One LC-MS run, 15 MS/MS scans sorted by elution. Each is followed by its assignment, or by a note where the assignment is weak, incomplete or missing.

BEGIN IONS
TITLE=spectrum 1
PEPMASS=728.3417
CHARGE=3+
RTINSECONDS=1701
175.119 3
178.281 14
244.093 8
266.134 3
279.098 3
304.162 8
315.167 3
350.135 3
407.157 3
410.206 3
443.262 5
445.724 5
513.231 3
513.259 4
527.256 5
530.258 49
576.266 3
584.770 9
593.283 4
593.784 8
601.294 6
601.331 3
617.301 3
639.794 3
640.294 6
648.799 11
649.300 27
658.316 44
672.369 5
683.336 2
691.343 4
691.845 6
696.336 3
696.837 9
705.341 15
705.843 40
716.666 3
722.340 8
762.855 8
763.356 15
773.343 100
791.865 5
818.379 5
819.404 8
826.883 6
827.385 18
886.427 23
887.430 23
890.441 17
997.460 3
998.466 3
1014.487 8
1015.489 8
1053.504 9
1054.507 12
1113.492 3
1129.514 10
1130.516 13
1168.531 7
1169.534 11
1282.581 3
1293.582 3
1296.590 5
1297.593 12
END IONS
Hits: no confident match

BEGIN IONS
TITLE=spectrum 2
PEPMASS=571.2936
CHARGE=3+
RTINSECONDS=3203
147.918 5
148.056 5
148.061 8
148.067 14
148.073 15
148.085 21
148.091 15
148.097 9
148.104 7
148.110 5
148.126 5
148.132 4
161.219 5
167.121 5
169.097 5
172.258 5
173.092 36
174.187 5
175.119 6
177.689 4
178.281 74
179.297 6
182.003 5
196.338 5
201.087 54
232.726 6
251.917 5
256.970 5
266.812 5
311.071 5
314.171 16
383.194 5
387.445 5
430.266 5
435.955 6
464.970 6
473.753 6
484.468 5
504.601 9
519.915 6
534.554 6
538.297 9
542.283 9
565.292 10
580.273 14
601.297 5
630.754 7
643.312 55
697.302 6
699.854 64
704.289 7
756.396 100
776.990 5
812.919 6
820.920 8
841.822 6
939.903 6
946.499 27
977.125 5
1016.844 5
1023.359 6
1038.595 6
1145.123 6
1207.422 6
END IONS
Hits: not identified

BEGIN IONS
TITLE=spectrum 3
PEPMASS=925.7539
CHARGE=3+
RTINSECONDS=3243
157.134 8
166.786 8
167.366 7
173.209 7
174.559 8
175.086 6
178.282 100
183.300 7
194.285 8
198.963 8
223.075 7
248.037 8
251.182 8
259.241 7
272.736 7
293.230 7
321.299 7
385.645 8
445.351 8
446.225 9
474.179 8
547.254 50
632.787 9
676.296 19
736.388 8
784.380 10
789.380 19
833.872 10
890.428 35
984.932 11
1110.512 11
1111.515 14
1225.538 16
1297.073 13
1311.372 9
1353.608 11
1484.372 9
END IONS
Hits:
* ALGSEEAYKWESAGADGYTIEPC[+71.0371]EK	high, 90%
Peak assignments:
a2 157.134
y4 547.254
y5 676.296
y6 789.380
y7 890.428
b19-H2O 2+ 984.932
y9 1110.512
y9 M+1 1111.515
y10 1225.538
y12 1353.608

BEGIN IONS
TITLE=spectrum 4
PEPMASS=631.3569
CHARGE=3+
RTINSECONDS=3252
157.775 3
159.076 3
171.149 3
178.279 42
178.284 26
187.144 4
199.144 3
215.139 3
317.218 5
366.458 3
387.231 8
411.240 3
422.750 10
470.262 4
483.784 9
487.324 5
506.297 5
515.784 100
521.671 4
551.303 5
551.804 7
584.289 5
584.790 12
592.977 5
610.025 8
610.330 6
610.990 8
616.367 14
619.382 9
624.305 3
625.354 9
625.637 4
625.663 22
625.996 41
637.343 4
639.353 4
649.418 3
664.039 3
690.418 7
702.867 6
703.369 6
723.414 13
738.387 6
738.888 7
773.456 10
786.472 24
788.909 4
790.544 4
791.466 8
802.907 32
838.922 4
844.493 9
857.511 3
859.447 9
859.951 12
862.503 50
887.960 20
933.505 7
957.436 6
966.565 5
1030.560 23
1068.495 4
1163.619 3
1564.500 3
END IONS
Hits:
* KYTLIATAPM(+15.99)GIEAVVAK	very high, 99%
Peak assignments:
VV-CO internal 171.149
TL-CO internal 187.144
VV internal 199.144
TL internal 215.139
y3 317.218
b7-H2O 2+ 387.231
b8-H2O 2+ 422.750
y10-CH4SO 2+ 483.784
y5 487.324
b4 506.297
y10 2+ 515.784
y11 2+ 551.303
precursor-CH4SO 3+ 610.025
y6 616.367
b5 619.382
precursor-H2O 3+ 625.354
y13 2+ 637.343
b6 690.418
b13 2+ 703.369
b14 2+ 738.888
b7-H2O 773.456
y8 786.472
b7 791.466
b8-H2O 844.493
b8 862.503
y9 933.505
y10-CH4SO 966.565
y10 1030.560
b11 1163.619

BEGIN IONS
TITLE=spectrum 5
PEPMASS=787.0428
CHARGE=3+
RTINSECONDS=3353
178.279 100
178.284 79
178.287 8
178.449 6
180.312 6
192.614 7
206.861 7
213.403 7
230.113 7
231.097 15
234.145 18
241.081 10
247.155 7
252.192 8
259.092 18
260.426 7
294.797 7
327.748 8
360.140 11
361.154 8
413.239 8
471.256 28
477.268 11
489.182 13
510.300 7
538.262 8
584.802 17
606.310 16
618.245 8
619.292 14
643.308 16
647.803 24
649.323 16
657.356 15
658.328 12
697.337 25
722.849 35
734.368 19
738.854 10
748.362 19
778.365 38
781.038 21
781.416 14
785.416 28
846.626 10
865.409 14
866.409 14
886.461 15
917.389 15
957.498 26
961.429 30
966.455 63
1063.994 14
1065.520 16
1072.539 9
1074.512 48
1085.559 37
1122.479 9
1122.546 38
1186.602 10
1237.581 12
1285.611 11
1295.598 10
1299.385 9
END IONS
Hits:
* KGTMEEADVLYGVTMQESGVSK	high, 90%
Peak assignments:
y2 234.145
TMQ internal 361.154
y5 477.268
y6 606.310
b11 2+ 619.292
y12 2+ 643.308
b12 2+ 647.803
b13 2+ 697.337
y7 734.368
b14-H2O 2+ 738.854
precursor-H2O 3+ 781.038
y8 865.409
y8 M+1 866.409
b9 961.429
y9 966.455
y10 1065.520
b10 1074.512
y11 1122.546
b11 1237.581
y12 1285.611

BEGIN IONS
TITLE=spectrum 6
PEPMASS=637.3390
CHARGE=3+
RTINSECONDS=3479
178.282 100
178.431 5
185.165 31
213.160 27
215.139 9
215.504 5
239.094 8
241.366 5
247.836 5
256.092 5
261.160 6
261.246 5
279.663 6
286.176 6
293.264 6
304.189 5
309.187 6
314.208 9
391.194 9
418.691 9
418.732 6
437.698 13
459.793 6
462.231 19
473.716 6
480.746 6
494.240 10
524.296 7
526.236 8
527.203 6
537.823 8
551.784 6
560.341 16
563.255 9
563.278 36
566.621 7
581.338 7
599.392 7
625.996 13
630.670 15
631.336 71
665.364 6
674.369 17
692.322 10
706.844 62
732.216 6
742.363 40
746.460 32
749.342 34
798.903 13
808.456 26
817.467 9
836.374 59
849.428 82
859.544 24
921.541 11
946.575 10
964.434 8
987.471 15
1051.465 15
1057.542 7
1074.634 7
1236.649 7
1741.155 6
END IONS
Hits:
* IVTLAPEEDQHFELIR	high, 90%
Peak assignments:
a2 185.165
b2 213.160
TLA internal 286.176
b3 314.208
y14 3+ 566.621
precursor-H2O 3+ 631.336
y11 2+ 706.844
y12 2+ 742.363
y13 2+ 798.903
y14 2+ 849.428
y8 1057.542

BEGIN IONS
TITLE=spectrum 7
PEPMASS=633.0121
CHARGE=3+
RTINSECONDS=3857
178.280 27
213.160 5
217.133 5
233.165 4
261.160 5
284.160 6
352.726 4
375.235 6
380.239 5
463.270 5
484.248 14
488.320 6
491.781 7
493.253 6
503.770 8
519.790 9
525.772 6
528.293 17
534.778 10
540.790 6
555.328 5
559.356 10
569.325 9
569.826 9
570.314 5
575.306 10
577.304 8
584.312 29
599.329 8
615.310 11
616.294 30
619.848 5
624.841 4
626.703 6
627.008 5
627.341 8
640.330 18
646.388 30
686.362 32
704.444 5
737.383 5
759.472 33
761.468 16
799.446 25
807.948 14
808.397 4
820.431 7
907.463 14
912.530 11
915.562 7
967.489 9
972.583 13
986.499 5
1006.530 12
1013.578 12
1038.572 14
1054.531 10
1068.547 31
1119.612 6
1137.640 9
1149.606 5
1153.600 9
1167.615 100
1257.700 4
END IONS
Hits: unidentified

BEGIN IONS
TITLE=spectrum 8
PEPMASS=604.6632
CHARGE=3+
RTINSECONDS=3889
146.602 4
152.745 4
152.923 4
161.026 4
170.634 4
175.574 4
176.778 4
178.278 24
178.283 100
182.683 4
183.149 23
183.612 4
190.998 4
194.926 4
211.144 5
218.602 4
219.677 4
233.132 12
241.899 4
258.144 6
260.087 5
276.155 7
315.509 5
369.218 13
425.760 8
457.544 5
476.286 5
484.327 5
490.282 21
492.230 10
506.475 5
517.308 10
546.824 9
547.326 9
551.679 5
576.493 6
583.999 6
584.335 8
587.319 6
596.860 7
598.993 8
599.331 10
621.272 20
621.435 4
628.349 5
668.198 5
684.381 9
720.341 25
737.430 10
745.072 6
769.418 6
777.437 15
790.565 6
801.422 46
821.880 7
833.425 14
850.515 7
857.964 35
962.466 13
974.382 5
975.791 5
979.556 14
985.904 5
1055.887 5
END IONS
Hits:
* PLGDRVVIELVESEEK	high, 90%
Peak assignments:
a2 183.149
b2 211.144
y2-H2O 258.144
y2 276.155
b7 2+ 369.218
b8 2+ 425.760
b9 2+ 490.282
y4 492.230
b10 2+ 546.824
b10 2+ M+1 547.326
precursor-NH3 3+ 598.993
precursor-NH3 3+ M+1 599.331
y5 621.272
y11-H2O 2+ 628.349
y6 720.341
b7 737.430
y14 2+ 801.422
y7 833.425
b8 850.515
y15 2+ 857.964
y8 962.466
b9 979.556

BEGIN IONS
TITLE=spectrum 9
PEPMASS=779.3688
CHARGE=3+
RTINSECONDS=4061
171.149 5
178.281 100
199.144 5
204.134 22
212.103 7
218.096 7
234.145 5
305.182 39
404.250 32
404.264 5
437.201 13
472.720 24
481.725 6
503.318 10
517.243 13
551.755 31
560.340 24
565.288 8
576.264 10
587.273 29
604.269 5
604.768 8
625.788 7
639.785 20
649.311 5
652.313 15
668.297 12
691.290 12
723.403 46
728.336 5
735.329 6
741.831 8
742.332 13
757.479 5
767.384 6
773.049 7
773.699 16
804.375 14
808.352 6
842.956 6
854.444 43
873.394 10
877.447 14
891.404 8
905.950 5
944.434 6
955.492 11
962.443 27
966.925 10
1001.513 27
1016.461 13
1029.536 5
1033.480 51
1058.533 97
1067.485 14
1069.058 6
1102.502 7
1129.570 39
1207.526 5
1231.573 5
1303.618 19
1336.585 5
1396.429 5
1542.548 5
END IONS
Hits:
* KAC[+71.0371]AMDISAAC[+71.0371]AGFMYGVVTGK	high, 90%
Peak assignments:
VV-CO internal 171.149
VV internal 199.144
y2 204.134
y3 305.182
y4 404.250
b8-H2O 2+ 437.201
b9-H2O 2+ 472.720
b9 2+ 481.725
y5 503.318
b10 2+ 517.243
y6 560.340
y11 2+ 565.288
b5 576.264
b11 2+ 604.269
b12 2+ 639.785
y12 2+ 652.313
b13 2+ 668.297
b6 691.290
y7 723.403
b14 2+ 741.831
b14 2+ M+1 742.332
precursor-NH3 3+ 773.699
b7 804.375
y8 854.444
b8-H2O 873.394
b8 891.404
b9-H2O 944.434
b9 962.443
b18 2+ 966.925
y9 1001.513
b19 2+ 1016.461
b10 1033.480
y10 1058.533
y11 1129.570
b11 1207.526
y12 1303.618

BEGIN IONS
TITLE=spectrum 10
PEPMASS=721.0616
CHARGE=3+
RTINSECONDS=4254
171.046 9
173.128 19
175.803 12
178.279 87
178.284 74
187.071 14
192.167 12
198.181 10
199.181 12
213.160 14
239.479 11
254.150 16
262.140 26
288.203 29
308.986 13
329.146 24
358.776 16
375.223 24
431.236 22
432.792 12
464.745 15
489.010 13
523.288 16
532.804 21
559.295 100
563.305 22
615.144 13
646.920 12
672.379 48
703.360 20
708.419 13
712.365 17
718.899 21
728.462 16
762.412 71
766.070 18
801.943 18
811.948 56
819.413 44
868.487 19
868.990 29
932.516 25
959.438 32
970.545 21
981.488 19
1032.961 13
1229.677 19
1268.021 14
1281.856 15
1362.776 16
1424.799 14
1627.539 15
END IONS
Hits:
* VLDKPISELSFLM(+15.99)IGAGGAAR	high, 90%
Peak assignments:
b2 213.160
y5 431.236
b10-H2O 2+ 532.804
y7 559.295
y8 672.379
b14 2+ 801.943
y9 819.413
b11 1229.677

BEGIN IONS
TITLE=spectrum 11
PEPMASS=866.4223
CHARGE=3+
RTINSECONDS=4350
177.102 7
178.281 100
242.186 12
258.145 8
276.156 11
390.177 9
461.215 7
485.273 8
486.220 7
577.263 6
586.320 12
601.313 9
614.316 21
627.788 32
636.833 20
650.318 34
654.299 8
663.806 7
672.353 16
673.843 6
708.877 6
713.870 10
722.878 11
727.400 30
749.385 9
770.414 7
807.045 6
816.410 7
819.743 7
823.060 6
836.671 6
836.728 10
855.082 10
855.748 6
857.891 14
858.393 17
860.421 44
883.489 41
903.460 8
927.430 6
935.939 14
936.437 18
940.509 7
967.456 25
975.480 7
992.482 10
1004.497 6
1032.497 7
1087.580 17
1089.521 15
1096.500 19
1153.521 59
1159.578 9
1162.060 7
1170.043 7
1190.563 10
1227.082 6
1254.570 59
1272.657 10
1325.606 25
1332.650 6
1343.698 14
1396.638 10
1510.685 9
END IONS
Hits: unknown

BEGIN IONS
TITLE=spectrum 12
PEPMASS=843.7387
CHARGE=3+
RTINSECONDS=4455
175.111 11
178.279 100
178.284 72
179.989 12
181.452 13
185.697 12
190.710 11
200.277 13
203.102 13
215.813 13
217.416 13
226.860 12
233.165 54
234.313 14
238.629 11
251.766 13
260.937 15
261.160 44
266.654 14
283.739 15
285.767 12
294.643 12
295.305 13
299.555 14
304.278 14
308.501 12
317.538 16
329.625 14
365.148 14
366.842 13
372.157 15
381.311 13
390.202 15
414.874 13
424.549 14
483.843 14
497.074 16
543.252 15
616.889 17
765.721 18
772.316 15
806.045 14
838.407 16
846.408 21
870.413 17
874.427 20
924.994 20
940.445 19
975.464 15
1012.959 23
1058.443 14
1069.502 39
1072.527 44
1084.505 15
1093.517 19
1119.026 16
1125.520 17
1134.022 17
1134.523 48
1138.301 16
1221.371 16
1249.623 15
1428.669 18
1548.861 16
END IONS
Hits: unidentified

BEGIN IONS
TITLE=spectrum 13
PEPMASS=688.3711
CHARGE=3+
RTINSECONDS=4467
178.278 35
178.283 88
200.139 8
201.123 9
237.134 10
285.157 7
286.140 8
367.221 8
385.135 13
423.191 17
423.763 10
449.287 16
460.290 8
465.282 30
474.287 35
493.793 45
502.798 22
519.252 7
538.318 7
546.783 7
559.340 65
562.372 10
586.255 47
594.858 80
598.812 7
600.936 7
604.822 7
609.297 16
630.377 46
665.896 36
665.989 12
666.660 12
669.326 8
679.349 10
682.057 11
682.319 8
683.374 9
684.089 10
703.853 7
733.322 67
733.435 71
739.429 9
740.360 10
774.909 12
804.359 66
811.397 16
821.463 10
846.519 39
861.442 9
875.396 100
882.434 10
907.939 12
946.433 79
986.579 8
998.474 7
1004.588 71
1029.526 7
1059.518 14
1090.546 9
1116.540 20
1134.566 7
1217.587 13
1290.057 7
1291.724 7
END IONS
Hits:
* HVVIIGGGITGLAAAFYM(+15.99)EK	very high, 99%
Peak assignments:
b2 237.134
IGGG internal 285.157
b8 2+ 367.221
y3 423.191
b9 2+ 423.763
b4 449.287
b10-H2O 2+ 465.282
b10 2+ 474.287
b11-H2O 2+ 493.793
b11 2+ 502.798
b12 2+ 559.340
b5 562.372
y4 586.255
b13 2+ 594.858
y11 2+ 609.297
b14 2+ 630.377
b15 2+ 665.896
y5-CH4SO 669.326
y5 733.322
b8 733.435
b16 2+ 739.429
y6-CH4SO 740.360
y6 804.359
y7-CH4SO 811.397
b9 846.519
y7 875.396
y8-CH4SO 882.434
y8 946.433
b11-H2O 986.579
b11 1004.588
y9 1059.518
y10 1116.540
y11 1217.587

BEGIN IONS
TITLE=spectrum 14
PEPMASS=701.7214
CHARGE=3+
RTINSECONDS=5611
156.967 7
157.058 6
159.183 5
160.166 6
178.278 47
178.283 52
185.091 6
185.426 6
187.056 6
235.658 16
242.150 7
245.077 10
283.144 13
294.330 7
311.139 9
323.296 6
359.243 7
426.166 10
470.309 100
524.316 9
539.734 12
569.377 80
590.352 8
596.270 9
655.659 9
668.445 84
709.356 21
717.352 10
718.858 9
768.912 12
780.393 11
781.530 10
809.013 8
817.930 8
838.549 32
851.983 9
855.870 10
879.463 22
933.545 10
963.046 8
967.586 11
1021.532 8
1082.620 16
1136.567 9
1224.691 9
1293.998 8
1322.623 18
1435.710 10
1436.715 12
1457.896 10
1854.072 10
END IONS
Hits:
* FYDIGIAVAADEGLVVPVVR	very high, 99%
Peak assignments:
y4 2+ 235.658
GIA internal 242.150
DE internal 245.077
a2 283.144
b2 311.139
b3 426.166
y4 470.309
y5 569.377
b5 596.270
y6 668.445
b6 709.356
b7 780.393
y7 781.530
y8 838.549
b8 879.463
y9 967.586
b10 1021.532
y10 1082.620
b11 1136.567
y12 1224.691
b13 1322.623
b14 1435.710
b14 M+1 1436.715

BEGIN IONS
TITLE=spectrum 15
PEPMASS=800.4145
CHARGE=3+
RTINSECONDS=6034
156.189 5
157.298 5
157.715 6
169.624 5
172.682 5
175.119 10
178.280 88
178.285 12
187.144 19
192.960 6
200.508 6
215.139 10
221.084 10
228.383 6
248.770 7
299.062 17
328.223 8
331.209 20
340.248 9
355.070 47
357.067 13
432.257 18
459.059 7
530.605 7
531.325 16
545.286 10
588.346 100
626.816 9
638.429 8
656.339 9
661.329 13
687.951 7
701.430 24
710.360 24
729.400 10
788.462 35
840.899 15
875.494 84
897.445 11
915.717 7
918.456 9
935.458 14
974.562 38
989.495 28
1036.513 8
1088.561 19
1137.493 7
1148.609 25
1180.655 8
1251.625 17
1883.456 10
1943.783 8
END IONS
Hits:
* TIIEQAEGFVYC[+71.0371]VSSLGVTGVR	high, 90%
Peak assignments:
y1 175.119
a2 187.144
b2 215.139
b3 328.223
y3 331.209
y4 432.257
y5 531.325
y6 588.346
y12 2+ 656.339
y7 701.430
y8 788.462
y9 875.494
y10 974.562
b9 989.495
y19 2+ 1036.513
b10 1088.561
y11 1148.609
b11 1251.625

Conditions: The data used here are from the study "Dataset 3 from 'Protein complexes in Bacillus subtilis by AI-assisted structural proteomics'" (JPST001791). Derived from Bacillus subtilis subsp. subtilis str. 168. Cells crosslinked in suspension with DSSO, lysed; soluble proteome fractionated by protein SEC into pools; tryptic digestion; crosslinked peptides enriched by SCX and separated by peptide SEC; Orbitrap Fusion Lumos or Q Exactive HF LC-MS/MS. Sample conditions: strain: 168; material: cells, soluble proteome; treatment: in-cell crosslinking with DSSO; extract: crosslinked peptides enriched by cation exchange and size exclusion chromatography. Protein digestion was performed with trypsin. Acquisition instrument: Orbitrap Fusion Lumos.